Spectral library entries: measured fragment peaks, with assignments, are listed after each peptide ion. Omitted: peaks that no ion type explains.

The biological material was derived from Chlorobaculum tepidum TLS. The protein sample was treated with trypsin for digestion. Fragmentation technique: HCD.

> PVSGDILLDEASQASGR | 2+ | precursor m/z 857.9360
[
197.129   29% b2
260.088   25% int. SGD
284.161   16% b3
456.210   54% b5
541.298   15% a6
569.292   16% b6
676.339   33% y7
805.381   55% y8
920.407   52% y9
1033.489   67% y10
1146.575   100% y11
1259.656   37% y12
1431.703   17% y14
1518.740   94% y15
]
Probability correct: 99%